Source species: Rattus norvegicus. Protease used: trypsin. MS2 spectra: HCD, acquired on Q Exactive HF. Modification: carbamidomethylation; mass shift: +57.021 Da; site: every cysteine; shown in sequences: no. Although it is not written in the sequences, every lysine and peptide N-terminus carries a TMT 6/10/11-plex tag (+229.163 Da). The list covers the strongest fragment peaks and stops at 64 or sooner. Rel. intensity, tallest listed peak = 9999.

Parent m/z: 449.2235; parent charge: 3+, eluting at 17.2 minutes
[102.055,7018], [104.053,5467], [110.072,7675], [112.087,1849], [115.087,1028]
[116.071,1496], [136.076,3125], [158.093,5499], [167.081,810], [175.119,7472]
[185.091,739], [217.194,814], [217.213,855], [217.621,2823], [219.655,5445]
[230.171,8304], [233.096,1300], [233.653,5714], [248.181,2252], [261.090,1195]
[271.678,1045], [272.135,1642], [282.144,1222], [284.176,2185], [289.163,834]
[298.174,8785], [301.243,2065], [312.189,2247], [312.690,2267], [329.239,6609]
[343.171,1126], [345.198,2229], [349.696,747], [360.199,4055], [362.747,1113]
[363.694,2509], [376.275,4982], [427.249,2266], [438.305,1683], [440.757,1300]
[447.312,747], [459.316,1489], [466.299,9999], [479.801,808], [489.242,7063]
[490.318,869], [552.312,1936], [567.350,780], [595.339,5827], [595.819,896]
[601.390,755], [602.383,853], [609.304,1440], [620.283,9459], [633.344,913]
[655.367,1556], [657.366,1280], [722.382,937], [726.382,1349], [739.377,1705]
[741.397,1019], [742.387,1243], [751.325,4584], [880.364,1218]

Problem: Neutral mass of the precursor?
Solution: 1344.649 Da, found by subtracting 1.00728 from the m/z and multiplying the difference by 3.

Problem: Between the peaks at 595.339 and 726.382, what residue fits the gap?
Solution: They sit 131.043 apart, and that matches methionine (M) (residue mass 131.040).

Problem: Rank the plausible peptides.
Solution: VHEMMEANR
Confidence: high, 99%

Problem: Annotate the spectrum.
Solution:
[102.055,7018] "imm(E)", [104.053,5467] "imm(M)", [110.072,7675] "imm(H)", [112.087,1849] "imm(R-17)", [115.087,1028] "?"
[116.071,1496] "?", [136.076,3125] "?", [158.093,5499] "y1-17", [167.081,810] "?", [175.119,7472] "y1"
[185.091,739] "?", [217.194,814] "?", [217.213,855] "?", [217.621,2823] "?", [219.655,5445] "?"
[230.171,8304] "intact tag", [233.096,1300] "int EM-28", [233.653,5714] "b2^2", [248.181,2252] "?", [261.090,1195] "int EM"
[271.678,1045] "?", [272.135,1642] "y2-17", [282.144,1222] "?", [284.176,2185] "?", [289.163,834] "y2"
[298.174,8785] "b3^2", [301.243,2065] "a1", [312.189,2247] "?", [312.690,2267] "?", [329.239,6609] "b1"
[343.171,1126] "y3-17", [345.198,2229] "?", [349.696,747] "?", [360.199,4055] "y3", [362.747,1113] "?"
[363.694,2509] "b4^2", [376.275,4982] "?", [427.249,2266] "?", [438.305,1683] "a2", [440.757,1300] "?"
[447.312,747] "?", [459.316,1489] "?", [466.299,9999] "b2", [479.801,808] "?", [489.242,7063] "y4"
[490.318,869] "?", [552.312,1936] "?", [567.350,780] "a3", [595.339,5827] "b3", [595.819,896] "?"
[601.390,755] "?", [602.383,853] "?", [609.304,1440] "?", [620.283,9459] "y5", [633.344,913] "?"
[655.367,1556] "?", [657.366,1280] "?", [722.382,937] "?", [726.382,1349] "b4", [739.377,1705] "?"
[741.397,1019] "?", [742.387,1243] "?", [751.325,4584] "y6", [880.364,1218] "y7"

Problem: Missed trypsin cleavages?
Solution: No site was missed.

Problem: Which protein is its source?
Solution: Plexin-B2 (Plxnb2, A6K7K6), residues 320 to 328.

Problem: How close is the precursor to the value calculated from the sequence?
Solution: The error is +0.4 ppm relative to the theoretical m/z of 449.2233.